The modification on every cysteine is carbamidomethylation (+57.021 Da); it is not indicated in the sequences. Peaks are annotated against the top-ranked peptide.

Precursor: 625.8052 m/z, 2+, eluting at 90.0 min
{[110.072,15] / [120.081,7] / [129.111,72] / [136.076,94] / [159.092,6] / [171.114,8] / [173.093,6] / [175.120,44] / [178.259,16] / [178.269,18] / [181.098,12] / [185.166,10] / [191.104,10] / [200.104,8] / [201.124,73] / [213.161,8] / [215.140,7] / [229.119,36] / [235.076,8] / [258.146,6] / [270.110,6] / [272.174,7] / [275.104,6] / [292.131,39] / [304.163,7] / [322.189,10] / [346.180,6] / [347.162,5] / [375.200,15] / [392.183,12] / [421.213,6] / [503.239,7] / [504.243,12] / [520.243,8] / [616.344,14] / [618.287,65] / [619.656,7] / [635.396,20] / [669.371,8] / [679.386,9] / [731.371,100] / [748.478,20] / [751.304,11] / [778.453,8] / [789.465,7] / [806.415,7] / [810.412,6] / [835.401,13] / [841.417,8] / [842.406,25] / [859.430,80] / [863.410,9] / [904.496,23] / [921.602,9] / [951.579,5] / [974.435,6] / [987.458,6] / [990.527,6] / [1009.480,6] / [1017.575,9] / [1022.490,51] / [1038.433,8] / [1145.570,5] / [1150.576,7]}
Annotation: y1 175.120, y2 304.163, y3 375.200, y4 504.243, y5 618.287, y6 731.371, y7 859.430, y8 1022.490, b2 229.119, b3 392.183, b4 520.243, y7-H2O 841.417, y7-NH3 842.406, y7-H2O++ 421.213, y8-NH3++ 503.239, a2 201.124, int(YQ) 292.131, immonium Y 136.076
First choice: DLYQLNEAER
Estimated confidence: 99%
Modifications: none | Formula: C53H83N15O20 | Error: +1.6 ppm | Share of listed intensity explained: 58% | Bond coverage: 8 of 9 | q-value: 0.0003 | Source protein: Probable phosphonate ABC transporter, ATP-binding protein (RHE_CH00163, Q2KDU8) | Location: 74-83 | Protein's organism: Rhizobium etli | Neutral mass: 1249.596 Da

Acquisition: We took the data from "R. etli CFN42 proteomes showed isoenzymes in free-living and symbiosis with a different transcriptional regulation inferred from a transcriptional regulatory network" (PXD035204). Biological source: Rhizobium etli CFN 42. Sample details: strain: CFN42; material: bacteroids from root nodules; setting: symbiosis with Phaseolus vulgaris; time: 18 days post-inoculation. Protease: trypsin. Precursors were fragmented using HCD; instrument: LTQ.